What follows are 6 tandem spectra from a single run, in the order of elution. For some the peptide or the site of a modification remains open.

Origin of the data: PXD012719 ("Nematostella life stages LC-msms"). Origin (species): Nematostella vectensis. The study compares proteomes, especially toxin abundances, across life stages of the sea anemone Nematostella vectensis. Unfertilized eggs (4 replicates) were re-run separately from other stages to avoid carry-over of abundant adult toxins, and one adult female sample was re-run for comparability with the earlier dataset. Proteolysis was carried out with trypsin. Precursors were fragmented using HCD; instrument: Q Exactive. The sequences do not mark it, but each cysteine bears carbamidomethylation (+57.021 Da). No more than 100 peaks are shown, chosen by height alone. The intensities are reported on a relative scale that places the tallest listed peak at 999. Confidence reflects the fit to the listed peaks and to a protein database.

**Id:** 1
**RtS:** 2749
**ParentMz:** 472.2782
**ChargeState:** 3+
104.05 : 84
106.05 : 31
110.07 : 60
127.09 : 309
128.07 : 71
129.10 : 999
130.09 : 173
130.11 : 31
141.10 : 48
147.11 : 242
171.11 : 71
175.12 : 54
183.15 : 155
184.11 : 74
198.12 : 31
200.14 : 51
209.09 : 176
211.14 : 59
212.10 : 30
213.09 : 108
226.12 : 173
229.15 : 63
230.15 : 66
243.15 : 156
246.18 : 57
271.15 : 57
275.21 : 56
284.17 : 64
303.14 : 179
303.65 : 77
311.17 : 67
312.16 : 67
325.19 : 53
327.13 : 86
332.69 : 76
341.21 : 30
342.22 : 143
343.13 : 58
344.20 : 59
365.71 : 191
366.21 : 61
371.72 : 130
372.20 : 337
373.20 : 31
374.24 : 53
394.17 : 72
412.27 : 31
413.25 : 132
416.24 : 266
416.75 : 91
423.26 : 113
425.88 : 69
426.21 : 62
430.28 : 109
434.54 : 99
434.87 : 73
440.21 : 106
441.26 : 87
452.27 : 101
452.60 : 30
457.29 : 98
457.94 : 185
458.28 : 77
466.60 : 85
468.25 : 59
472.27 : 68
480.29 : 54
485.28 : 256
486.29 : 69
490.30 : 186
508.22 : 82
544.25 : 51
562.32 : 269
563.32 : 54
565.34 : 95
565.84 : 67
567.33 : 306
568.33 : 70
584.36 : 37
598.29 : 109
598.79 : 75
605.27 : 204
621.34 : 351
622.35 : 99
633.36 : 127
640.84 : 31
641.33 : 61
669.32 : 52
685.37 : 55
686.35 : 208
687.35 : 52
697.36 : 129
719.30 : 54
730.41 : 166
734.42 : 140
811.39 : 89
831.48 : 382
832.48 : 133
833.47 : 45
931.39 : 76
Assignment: unassigned

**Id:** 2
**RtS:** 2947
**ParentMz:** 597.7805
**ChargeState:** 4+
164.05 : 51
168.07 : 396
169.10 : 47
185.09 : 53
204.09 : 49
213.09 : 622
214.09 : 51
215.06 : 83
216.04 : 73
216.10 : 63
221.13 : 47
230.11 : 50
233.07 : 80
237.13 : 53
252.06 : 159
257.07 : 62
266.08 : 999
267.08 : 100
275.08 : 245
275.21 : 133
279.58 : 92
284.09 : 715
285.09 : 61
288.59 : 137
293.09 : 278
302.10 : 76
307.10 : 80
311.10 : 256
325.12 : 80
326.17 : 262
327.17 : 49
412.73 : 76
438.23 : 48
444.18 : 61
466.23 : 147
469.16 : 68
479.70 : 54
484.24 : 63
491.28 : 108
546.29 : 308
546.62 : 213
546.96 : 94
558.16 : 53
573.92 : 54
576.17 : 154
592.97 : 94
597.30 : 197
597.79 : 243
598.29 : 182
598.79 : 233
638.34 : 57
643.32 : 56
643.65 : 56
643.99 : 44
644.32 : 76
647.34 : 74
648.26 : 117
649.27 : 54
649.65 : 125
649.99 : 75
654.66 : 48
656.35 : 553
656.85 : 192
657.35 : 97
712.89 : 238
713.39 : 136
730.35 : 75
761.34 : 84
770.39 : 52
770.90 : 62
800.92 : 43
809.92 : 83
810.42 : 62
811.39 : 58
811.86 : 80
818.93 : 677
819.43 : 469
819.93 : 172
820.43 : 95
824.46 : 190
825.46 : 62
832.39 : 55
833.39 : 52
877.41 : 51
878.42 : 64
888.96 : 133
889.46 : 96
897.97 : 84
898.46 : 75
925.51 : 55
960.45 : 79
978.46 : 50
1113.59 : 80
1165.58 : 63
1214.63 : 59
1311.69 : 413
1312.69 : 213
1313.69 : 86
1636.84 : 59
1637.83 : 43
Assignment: no peptide assigned

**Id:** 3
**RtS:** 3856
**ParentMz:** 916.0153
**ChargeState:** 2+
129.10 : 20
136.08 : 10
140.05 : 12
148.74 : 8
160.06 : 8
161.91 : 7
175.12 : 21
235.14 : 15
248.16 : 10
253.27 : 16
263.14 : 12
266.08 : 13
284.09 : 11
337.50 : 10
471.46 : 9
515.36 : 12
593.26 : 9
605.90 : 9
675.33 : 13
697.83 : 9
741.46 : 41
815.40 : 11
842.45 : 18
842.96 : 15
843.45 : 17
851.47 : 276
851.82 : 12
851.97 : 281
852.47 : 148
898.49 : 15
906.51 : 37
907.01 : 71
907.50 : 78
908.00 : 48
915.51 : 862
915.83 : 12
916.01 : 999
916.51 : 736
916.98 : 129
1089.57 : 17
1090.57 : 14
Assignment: no peptide assigned

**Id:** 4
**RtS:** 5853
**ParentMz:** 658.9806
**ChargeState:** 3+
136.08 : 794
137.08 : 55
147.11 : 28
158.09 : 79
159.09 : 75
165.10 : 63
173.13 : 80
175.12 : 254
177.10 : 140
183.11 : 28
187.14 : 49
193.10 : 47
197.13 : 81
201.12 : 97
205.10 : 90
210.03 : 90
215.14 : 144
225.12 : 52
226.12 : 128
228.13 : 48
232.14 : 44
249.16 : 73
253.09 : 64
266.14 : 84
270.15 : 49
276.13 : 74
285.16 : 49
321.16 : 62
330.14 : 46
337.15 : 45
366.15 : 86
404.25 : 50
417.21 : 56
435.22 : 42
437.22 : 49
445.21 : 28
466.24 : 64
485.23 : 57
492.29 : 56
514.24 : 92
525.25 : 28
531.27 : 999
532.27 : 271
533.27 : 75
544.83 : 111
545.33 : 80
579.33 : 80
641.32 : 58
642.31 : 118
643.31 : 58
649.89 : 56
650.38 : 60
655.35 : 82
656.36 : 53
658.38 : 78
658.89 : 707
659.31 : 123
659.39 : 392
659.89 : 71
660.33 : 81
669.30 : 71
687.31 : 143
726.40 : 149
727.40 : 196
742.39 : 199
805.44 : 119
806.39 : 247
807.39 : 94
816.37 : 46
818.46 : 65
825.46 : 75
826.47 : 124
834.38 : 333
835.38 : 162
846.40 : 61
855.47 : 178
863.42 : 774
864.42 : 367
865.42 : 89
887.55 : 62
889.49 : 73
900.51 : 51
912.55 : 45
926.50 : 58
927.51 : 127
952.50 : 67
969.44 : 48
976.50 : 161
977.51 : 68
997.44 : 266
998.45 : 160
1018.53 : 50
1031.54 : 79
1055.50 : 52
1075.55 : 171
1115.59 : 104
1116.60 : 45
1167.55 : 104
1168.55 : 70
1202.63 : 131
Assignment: unidentified

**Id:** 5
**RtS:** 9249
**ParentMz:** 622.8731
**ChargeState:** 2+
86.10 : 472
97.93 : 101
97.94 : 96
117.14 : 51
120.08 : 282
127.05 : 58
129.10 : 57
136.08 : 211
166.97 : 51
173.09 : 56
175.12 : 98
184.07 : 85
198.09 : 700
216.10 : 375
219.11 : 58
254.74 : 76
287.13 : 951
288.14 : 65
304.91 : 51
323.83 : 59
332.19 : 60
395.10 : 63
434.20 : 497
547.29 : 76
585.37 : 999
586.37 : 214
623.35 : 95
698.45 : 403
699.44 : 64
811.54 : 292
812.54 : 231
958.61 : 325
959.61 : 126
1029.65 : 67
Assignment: VYGNILVITPR (prob. 0.75) or anything else (prob. 0.25)
Explained peaks: 175.12 y(1), 585.37 y(5), 698.45 y(6), 811.54 y(7), 434.20 b(4), 547.29 b(5), 86.10 imm. L/I, 136.08 imm. Y, 586.37 y(5)+i, 812.54 y(7)+i

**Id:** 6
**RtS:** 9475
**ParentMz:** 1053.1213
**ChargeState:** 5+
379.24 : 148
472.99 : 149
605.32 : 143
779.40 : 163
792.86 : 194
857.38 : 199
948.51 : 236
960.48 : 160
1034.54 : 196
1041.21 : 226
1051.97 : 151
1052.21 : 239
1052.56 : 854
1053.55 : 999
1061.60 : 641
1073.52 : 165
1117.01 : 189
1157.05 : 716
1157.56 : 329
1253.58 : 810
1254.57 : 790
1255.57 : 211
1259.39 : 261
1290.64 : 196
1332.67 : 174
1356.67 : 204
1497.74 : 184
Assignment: unassigned